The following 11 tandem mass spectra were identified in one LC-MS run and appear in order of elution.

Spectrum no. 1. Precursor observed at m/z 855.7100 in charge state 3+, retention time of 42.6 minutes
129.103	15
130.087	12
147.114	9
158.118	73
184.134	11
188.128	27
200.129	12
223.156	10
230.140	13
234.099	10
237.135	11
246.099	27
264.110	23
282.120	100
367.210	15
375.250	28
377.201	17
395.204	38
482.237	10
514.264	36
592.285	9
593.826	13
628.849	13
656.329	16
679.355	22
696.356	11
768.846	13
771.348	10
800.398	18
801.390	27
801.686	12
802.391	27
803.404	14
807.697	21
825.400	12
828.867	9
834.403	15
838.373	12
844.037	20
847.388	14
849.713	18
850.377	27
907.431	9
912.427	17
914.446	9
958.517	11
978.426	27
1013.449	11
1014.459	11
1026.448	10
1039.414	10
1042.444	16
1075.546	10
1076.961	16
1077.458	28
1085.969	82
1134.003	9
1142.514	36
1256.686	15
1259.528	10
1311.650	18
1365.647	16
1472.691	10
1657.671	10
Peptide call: GSHISQGNEAEEREEPWDHTEK
Estimated confidence: 0.90
Assignments: 129.10 y1-H2O; 130.09 y1-NH3; 147.11 y1; 264.11 b3-H2O; 282.12 b3; 367.21 a4; 377.20 y3; 395.20 b4; 482.24 b5; 514.26 y4; 592.29 b6-H2O; 807.70 y20³⁺; 849.71 prec-H2O³⁺; 912.43 y7; 978.43 y16²⁺; 1026.45 b18²⁺; 1042.44 y17²⁺; 1076.96 y18-H2O²⁺; 1077.46 y18-NH3²⁺; 1085.97 y18²⁺; 1134.00 y19-NH3²⁺; 1142.51 y19²⁺

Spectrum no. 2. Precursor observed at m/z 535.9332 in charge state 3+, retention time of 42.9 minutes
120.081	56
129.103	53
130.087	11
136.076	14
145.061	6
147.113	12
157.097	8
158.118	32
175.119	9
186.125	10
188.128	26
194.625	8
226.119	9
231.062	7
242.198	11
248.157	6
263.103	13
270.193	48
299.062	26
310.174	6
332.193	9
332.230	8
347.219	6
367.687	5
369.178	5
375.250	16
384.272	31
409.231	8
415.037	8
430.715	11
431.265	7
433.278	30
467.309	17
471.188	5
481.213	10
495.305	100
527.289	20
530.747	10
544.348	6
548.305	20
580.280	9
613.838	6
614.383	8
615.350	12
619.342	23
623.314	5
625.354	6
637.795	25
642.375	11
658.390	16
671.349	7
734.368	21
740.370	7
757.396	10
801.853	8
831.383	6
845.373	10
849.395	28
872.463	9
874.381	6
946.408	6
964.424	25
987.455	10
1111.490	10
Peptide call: RLPQFDDDADTGKK
Estimated confidence: 0.99
Assignments: 120.08 imm F; 129.10 y1-H2O; 130.09 y1-NH3; 147.11 y1; 175.12 b3-H2O²⁺; 186.13 int GK; 226.12 int PQ; 231.06 int DD; 242.20 a2; 248.16 b4²⁺; 263.10 int FD; 270.19 b2; 310.17 y6²⁺; 332.23 y3; 367.69 y7²⁺; 433.28 y4; 467.31 a4; 495.31 b4; 548.31 y5; 619.34 y6; 642.38 b5; 734.37 y7; 740.37 b6-NH3; 757.40 b6; 831.38 y8-H2O; 849.40 y8; 946.41 y9-H2O; 964.42 y9; 987.46 b8; 1111.49 y10

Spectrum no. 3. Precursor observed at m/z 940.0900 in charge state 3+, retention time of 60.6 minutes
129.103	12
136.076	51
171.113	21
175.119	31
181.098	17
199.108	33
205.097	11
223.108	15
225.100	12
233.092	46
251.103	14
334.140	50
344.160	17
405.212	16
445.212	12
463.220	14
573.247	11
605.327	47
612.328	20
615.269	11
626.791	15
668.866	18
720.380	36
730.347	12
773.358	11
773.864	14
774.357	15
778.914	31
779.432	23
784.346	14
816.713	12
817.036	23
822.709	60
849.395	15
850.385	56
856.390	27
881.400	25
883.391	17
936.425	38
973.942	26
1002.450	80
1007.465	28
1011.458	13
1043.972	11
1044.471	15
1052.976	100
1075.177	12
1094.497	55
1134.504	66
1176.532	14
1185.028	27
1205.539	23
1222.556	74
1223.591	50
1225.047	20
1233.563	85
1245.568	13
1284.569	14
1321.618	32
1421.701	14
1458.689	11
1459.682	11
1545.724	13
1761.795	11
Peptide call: YSTPTYTGGQSESHVQSASEDTVTER at M+1
Estimated confidence: 0.90
Assignments: 136.08 imm Y; 171.11 int TP-CO; 175.12 y1; 181.10 int TP-H2O; 199.11 int TP; 223.11 a2; 225.10 int SH; 233.09 b2-H2O; 251.10 b2; 334.14 b3-H2O; 405.21 y3; 463.22 int TPTY; 605.33 y5; 773.36 y14²⁺; 773.86 y14²⁺ M+1; 822.71 y23³⁺; 849.40 y7; 856.39 y24³⁺; 881.40 y16²⁺; 936.43 y8; 973.94 y18²⁺; 1002.45 y19²⁺; 1007.47 y9; 1043.97 y20-H2O²⁺; 1044.47 y20-NH3²⁺; 1052.98 y20²⁺; 1094.50 y10; 1134.50 y21²⁺; 1185.03 y22²⁺; 1205.54 y11-NH3; 1222.56 y11; 1225.05 y23-NH3²⁺; 1233.56 y23²⁺; 1321.62 y12; 1458.69 y13; 1459.68 y13 M+1; 1545.72 y14; 1761.80 y16

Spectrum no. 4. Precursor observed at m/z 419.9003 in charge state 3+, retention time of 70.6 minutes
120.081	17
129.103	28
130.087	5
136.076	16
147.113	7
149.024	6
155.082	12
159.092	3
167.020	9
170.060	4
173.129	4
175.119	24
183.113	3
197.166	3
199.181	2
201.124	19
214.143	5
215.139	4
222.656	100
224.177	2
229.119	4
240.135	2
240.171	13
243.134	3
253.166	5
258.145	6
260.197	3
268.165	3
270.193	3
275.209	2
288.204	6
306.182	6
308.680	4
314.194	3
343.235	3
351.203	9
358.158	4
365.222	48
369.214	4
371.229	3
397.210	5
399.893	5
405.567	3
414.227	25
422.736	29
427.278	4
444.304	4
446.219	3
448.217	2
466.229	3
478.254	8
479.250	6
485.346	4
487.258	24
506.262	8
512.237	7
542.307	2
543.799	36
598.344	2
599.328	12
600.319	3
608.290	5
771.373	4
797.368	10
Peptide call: (+43.01)-KLEDLGDLRR
Estimated confidence: 0.99
Assignments: 175.12 y1; 201.12 int DL-CO; 214.14 y3-NH3²⁺; 215.14 int LE-CO; 222.66 y3²⁺; 229.12 int DL; 243.13 int LE; 268.17 b2-NH3; 270.19 int LR; 308.68 y5²⁺; 314.19 y2-NH3; 365.22 y6²⁺; 397.21 b3-NH3; 422.74 y7²⁺; 427.28 y3-NH3; 444.30 y3; 478.25 y8-H2O²⁺; 487.26 y8²⁺; 512.24 b4-NH3; 542.31 y4-NH3; 543.80 y9²⁺; 598.34 y5-H2O; 599.33 y5-NH3; 797.37 b7-NH3

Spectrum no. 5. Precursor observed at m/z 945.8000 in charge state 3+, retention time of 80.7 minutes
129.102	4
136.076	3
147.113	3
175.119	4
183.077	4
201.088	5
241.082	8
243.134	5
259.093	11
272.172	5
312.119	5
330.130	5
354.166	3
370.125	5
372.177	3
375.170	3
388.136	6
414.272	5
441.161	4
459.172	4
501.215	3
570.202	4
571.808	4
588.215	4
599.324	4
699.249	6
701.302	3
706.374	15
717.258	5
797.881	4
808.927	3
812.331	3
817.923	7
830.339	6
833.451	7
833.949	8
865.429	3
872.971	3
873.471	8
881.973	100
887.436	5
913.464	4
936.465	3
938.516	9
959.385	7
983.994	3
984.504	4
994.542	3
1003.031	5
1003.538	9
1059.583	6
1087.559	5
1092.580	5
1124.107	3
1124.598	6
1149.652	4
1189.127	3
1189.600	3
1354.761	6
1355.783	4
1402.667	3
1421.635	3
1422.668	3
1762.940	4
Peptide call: EAEEEELEIPPQYQAGGSGIHRPVAK at M+1
Estimated confidence: 0.90
Assignments: 129.10 y1-H2O; 136.08 imm Y; 147.11 y1; 183.08 b2-H2O; 201.09 b2; 241.08 int EE-H2O; 243.13 int EL; 259.09 int EE; 312.12 b3-H2O; 330.13 b3; 354.17 int EEL-H2O; 370.13 int EEE-H2O; 372.18 int EEL; 388.14 int EEE; 414.27 y4; 441.16 b4-H2O; 459.17 b4; 570.20 b5-H2O; 588.22 b5; 699.25 b6-H2O; 717.26 b6; 812.33 b7-H2O; 830.34 b7; 833.45 y16²⁺; 833.95 y16²⁺ M+1; 872.97 y17-H2O²⁺; 873.47 y17-H2O²⁺ M+1; 881.97 y17²⁺; 938.52 y18²⁺; 959.39 b8; 1003.03 y19²⁺; 1003.54 y19²⁺ M+1; 1059.58 y20²⁺; 1124.11 y21²⁺; 1149.65 y12; 1762.94 y17

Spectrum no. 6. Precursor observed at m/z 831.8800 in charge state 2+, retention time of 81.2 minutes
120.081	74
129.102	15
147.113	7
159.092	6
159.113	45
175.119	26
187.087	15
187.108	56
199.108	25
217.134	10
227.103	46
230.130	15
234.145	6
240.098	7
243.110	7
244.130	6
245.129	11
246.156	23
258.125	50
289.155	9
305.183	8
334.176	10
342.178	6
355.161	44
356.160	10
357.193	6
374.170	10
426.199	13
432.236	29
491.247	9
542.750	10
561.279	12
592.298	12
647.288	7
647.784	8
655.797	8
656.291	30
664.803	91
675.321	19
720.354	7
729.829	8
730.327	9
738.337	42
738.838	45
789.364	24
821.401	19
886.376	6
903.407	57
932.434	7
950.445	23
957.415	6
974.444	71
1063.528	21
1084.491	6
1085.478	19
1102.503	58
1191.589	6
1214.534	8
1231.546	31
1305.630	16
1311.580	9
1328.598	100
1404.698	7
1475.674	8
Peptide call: SVFPEQANNNEWAR at M+1
Estimated confidence: 0.90
Assignments: 120.08 imm F; 159.09 imm W; 159.11 a2; 175.12 y1; 187.11 b2; 199.11 int PE-CO; 217.13 int FP-CO; 227.10 int PE; 230.13 int WA-CO; 245.13 int FP; 246.16 y2; 258.13 int WA; 334.18 b3; 355.16 int PEQ; 356.16 int FPE-H2O; 374.17 int FPE; 426.20 int PEQA; 432.24 y3; 542.75 y9-H2O²⁺; 561.28 y4; 655.80 y11-H2O²⁺; 656.29 y11-NH3²⁺; 664.80 y11²⁺; 675.32 y5; 729.83 y12-NH3²⁺; 730.33 y12-NH3²⁺ M+1; 738.34 y12²⁺; 738.84 y12²⁺ M+1; 789.36 y6; 886.38 y7-NH3; 903.41 y7; 957.42 y8-NH3; 974.44 y8; 1084.49 y9-H2O; 1085.48 y9-NH3; 1102.50 y9; 1231.55 y10; 1311.58 y11-NH3; 1328.60 y11; 1475.67 y12

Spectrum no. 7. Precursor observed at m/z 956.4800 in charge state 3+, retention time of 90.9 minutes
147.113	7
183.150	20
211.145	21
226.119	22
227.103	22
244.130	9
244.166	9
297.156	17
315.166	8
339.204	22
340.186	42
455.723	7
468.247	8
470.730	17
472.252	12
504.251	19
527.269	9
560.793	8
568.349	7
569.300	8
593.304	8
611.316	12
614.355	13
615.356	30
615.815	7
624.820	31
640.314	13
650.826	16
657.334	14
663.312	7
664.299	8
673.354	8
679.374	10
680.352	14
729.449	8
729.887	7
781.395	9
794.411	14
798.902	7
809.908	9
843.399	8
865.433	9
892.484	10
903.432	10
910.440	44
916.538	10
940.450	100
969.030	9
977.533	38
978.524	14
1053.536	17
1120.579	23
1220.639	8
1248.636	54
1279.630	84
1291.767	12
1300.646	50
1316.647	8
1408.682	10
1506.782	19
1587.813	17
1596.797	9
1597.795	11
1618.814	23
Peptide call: ERGHTVTEPIQPLEPELPGEGQPEAR at M+1
Estimated confidence: 0.90
Assignments: 183.15 int PI-CO; 211.15 int PI; 226.12 int QP; 227.10 int EP; 339.20 int PIQ; 340.19 int EPI; 455.72 b8²⁺; 468.25 int EPIQ; 470.73 y9²⁺; 472.25 y4; 504.25 b9²⁺; 527.27 y10²⁺; 560.79 b10²⁺; 615.82 b11-H2O²⁺; 624.82 b11²⁺; 640.31 y12²⁺; 657.33 y6; 673.35 b12²⁺; 680.35 b6; 729.89 b13²⁺; 781.40 b7; 794.41 b14²⁺; 809.91 y15²⁺; 843.40 y8; 865.43 y16-NH3²⁺; 910.44 b8; 940.45 y9; 1053.54 y10; 1120.58 b10; 1220.64 a11; 1248.64 b11; 1279.63 y12; 1408.68 y13; 1587.81 b14; 1618.81 y15

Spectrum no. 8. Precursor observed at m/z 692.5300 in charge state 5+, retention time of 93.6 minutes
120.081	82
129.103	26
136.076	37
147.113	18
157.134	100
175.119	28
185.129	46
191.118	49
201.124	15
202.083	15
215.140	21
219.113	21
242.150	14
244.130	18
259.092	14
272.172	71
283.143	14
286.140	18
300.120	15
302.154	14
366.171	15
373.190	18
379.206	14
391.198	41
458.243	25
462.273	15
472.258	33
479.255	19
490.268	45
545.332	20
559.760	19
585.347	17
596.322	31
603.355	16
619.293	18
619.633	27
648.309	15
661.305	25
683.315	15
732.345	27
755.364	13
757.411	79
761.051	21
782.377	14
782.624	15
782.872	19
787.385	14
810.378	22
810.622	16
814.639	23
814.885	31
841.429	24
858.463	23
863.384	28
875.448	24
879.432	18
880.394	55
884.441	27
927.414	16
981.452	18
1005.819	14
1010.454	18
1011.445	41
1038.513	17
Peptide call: ALEESN(+0.98)YELEGKIKEWYEKHGNSHQGEPR
Estimated confidence: 0.85
Lower-ranked matches: ALEESNYELEGKIKEWYEKHGNSHQGEPR at M+1 [0.05]
Either deamidation, or the instrument picked a heavier isotope.
Assignments, taking the likeliest candidate: 136.08 imm Y; 157.13 a2; 175.12 y1; 185.13 b2; 272.17 y2; 458.24 y4; 559.76 y10²⁺; 810.38 y7; 841.43 y21³⁺; 884.44 y22³⁺; 927.41 y15²⁺; 981.45 y9

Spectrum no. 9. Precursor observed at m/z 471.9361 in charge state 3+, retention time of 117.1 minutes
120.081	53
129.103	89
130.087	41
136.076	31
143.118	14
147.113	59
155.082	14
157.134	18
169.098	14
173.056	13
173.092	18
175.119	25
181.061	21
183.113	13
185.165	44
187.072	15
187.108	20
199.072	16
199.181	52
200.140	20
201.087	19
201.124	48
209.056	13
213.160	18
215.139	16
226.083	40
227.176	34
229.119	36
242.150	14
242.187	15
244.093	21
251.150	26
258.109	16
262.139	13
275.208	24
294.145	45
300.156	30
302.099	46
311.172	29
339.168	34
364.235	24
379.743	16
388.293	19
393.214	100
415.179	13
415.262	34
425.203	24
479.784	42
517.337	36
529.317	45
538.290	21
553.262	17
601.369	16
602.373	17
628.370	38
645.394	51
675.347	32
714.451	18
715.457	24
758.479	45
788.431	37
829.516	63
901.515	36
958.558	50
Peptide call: ENLVEALQELKK
Estimated confidence: 0.99
Assignments: 129.10 y1-H2O; 130.09 y1-NH3; 147.11 y1; 226.08 b2-H2O; 244.09 b2; 275.21 y2; 300.16 int VEA; 339.17 b3-H2O; 379.74 y6²⁺; 388.29 y3; 415.26 y7²⁺; 479.78 y8²⁺; 517.34 y4; 529.32 y9²⁺; 628.37 y5-NH3; 645.39 y5; 758.48 y6; 829.52 y7; 958.56 y8

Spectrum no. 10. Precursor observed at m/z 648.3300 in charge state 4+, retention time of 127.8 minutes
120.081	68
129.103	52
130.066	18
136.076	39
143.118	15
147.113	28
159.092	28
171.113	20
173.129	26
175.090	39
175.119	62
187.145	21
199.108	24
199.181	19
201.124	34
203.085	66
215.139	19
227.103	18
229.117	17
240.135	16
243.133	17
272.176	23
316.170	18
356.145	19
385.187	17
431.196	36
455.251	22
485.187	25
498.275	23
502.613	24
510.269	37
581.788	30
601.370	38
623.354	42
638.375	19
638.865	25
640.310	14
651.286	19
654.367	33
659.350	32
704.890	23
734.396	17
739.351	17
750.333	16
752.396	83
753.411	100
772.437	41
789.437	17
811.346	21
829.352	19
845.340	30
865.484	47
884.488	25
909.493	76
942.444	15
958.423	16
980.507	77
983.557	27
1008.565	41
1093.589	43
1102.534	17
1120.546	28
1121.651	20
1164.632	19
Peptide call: EKPEEESLAAPTWLVHLQQVER at M+1
Estimated confidence: 0.90
Assignments: 159.09 imm W; 175.12 y1; 240.14 b2-H2O; 356.15 int PEE; 385.19 int PTW; 455.25 y7²⁺; 485.19 int PEEE; 498.28 int PTWL; 502.61 y12³⁺; 654.37 y10²⁺; 659.35 y5; 704.89 y11²⁺; 734.40 int PTWLVH; 753.41 y12²⁺; 772.44 y6; 811.35 b7-H2O; 829.35 b7; 909.49 y7; 942.44 b8; 1008.57 y8; 1121.65 y9

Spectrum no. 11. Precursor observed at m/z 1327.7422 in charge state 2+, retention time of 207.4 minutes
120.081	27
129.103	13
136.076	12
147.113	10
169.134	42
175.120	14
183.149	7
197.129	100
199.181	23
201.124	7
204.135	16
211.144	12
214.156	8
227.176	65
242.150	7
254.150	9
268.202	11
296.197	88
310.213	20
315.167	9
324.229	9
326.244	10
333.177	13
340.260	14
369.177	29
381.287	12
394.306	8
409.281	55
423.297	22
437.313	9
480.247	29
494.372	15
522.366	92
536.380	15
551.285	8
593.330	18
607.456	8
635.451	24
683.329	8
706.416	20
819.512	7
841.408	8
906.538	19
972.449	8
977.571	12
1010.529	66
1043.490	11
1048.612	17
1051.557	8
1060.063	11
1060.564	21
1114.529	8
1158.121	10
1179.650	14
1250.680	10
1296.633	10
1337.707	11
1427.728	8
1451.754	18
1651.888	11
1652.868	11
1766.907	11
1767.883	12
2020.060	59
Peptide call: LLIPVVPGVDSLNSAMAASILLFEGK
Estimated confidence: 0.99
Assignments: 120.08 imm F; 129.10 y1-H2O; 147.11 y1; 169.13 int PV-CO; 183.15 int IP-CO; 197.13 int PV; 199.18 a2; 201.12 int SL; 204.14 y2; 211.14 int IP; 227.18 b2; 254.15 int VPG; 296.20 int PVV; 310.21 int IPV; 315.17 y3-H2O; 324.23 int LIP; 333.18 y3; 340.26 b3; 369.18 int PGVD; 409.28 int IPVV; 423.30 int LIPV; 437.31 b4; 480.25 y4; 536.38 b5; 593.33 y5; 607.46 a6; 635.45 b6; 706.42 y6; 906.54 y8; 977.57 y9; 1010.53 y20²⁺; 1048.61 y10; 1051.56 y21-NH3²⁺; 1060.06 y21²⁺; 1060.56 y21²⁺ M+1; 1158.12 y23²⁺; 1179.65 y11; 1250.68 y12; 1337.71 y13; 1451.75 y14; 1651.89 y16; 1766.91 y17; 2020.06 y20

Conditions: The sample was taken from Homo sapiens. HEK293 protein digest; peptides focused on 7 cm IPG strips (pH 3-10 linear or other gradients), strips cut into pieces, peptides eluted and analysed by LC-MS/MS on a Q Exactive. Conditions of this sample: run type: fraction series; strain: HEK293; material: cells; dose: 250 µg peptide; fraction: 03. The protein sample was treated with trypsin for digestion. Precursors were fragmented using HCD.